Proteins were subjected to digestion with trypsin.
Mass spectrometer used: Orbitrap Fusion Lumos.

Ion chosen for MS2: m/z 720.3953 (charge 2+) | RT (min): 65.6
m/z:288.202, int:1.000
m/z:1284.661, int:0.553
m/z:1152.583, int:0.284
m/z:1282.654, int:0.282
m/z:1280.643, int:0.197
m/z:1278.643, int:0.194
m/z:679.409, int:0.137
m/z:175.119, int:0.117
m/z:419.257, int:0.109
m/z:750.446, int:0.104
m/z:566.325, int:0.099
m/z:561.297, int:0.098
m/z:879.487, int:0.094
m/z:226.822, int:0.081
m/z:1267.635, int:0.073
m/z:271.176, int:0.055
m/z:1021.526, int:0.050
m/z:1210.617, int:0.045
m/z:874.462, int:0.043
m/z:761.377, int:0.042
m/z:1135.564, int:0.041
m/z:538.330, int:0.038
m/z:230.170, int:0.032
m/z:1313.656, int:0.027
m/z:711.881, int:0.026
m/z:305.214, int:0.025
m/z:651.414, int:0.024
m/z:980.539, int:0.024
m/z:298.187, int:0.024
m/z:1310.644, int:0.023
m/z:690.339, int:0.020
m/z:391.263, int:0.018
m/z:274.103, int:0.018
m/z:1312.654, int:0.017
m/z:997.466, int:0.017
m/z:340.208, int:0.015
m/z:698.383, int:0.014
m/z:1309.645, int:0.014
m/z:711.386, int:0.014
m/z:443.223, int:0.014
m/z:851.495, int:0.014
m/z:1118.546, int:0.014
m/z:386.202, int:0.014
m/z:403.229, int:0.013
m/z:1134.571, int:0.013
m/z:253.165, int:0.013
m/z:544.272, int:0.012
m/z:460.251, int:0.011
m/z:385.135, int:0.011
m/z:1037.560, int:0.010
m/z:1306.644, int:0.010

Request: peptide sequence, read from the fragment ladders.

A neutral mass of 1438.776 Da follows from the precursor at m/z 720.3953 with charge 2+.

The y series goes from the C-terminus, and its starting value is water plus a proton (19.018):
y1 175.119: +156.101 = R
y2 288.202: +113.083 = L/I
y3 403.229: +115.027 = D
y4 460.251: +57.022 = G
y5 561.297: +101.046 = T
y6 690.339: +129.042 = E
y7 761.377: +71.038 = A
y8 874.462: +113.085 = L/I
y9 1021.526: +147.064 = F
Last y ion to MH+: 418.26 = N with the terminal +304.21

Here is the b series, read from the N-terminus and starting from a proton (1.007):
b1 419.257: +418.250 = N with the terminal +304.21
b2 566.325: +147.068 = F
b3 679.409: +113.084 = L/I
b4 750.446: +71.037 = A
b5 879.487: +129.041 = E
b6 980.539: +101.052 = T
b7 1037.560: +57.021 = G
b8 1152.583: +115.023 = D
Last b -> MH+ - H2O (whole peptide): 269.19 = maybe L/I + R; order not shown

The peptide that matches is [TMTpro]-NFLAETGDIR, with a calculated mass of 1438.774 Da. Note that the steps do not separate L from I.

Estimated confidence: 99%
Peaks accounted for:
ion	m/z
y1	175.119
y2-NH3	271.176
int TGD	274.103
y2	288.202
intact tag	305.214
y3-NH3	386.202
a1	391.263
y3	403.229
b1	419.257
y4-NH3	443.223
y4	460.251
a2	538.330
y5-NH3	544.272
y5	561.297
b2	566.325
a3	651.414
b3	679.409
y6	690.339
p-H2O^2	711.386
p-NH3^2	711.881
b4	750.446
y7	761.377
a5	851.495
y8	874.462
b5	879.487
b6	980.539
y9	1021.526
b7	1037.560
b8-H2O	1134.571
b8-NH3	1135.564
b8	1152.583